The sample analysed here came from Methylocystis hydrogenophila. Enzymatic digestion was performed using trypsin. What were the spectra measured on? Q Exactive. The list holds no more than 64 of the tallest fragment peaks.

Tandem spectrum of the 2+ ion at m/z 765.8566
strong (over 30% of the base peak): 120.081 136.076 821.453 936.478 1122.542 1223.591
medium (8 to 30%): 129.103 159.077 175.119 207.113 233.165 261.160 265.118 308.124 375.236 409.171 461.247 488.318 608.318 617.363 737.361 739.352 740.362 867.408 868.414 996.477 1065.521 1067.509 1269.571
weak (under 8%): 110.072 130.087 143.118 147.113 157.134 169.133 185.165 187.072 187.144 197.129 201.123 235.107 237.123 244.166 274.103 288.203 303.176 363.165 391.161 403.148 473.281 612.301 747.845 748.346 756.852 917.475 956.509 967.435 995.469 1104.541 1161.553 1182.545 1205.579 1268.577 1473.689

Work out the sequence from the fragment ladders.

In neutral form, the 2+ precursor at m/z 765.8566 has a mass of 1529.699 Da.

From the C-terminus, the y series, with water plus one proton (19.018) as its origin:
y1 175.119: +156.101 = R
y2 288.203: +113.084 = L/I
y3 375.236: +87.033 = S
y4 488.318: +113.082 = L/I
y5 617.363: +129.045 = E
y7 821.453: +204.090 = perhaps F + G (order unknown)
y8 936.478: +115.025 = D
y9 1065.521: +129.043 = E
y10 1122.542: +57.021 = G
y11 1223.591: +101.049 = T
From the last y ion to the intact peptide (MH+): 307.11 = perhaps C(+57.02) + F (order unknown)

The b ladder begins at 1.007 (a proton) and is read from the N-terminus:
b 308.124: +307.117 = perhaps C(+57.02) + F (order unknown)
b 409.171: +101.047 = T

Combined: [307.117]TGED[204.090]ELSLR. These steps give only the mass of each gap. Read L as L or I.

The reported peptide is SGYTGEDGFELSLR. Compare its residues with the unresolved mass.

- SGY: calculated 307.117, observed 307.117
- GF: calculated 204.090, observed 204.090
Peptide mass: 1529.700 Da (calculated).

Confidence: 0.85
Also possible: SGYTGEDGFEISLR, probability 0.15
Assignments (best match): 120.081 Imm-F; 136.076 Imm-Y; 159.077 internal TG; 175.119 y1; 187.072 internal GE; 201.123 internal LS; 237.123 internal YT-CO; 265.118 internal YT; 288.203 y2; 308.124 b3; 375.236 y3; 391.161 b4-H2O; 403.148 internal TGED; 409.171 b4; 488.318 y4; 612.301 y11++; 617.363 y5; 756.852 precursor-H2O++; 821.453 y7; 936.478 y8; 1065.521 y9; 1104.541 y10-H2O; 1122.542 y10; 1205.579 y11-H2O; 1223.591 y11